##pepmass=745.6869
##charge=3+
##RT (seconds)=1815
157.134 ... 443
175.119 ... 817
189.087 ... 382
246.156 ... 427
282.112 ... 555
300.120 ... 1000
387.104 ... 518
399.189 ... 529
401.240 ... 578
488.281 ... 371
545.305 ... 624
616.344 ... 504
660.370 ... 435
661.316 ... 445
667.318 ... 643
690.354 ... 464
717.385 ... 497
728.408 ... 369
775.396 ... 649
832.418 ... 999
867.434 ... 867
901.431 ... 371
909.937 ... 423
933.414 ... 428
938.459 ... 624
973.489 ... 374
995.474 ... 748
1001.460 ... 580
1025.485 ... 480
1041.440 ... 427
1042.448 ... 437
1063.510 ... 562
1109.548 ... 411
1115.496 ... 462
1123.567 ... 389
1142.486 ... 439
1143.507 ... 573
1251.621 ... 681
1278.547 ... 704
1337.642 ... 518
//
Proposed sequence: DTTVISH[Carbamidomethyl]SPNTSYDTALEAR
Posterior probability: 35%
Also possible: anything else 65%
Neutral mass: 2234.039 Da
Ion assignments:
175.12 → y1 +R
246.16 → y2 +A
488.28 → y4 +LE
660.37 → y6 +TA
775.40 → y7 +D
938.46 → y8 +Y
1025.49 → y9 +S
1337.64 → y12 +PNT
909.94 → y16++
995.47 → b9
901.43 → y16-NH3++
300.12 → b3-H2O
399.19 → b4-H2O
189.09 → a2
401.24 → int TVIS

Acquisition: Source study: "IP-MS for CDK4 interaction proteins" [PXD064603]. The sample was sourced from Homo sapiens. Sample details: strain: HEK-293T; material: cells; genotype: Flag empty vector; treatment: anti-Flag immunoprecipitation; time: 48 h after transfection; extract: Flag M2-agarose pull-down, SDS-PAGE. Digested with trypsin. The fragmentation method was HCD, and the measurements were made on Orbitrap Fusion Lumos.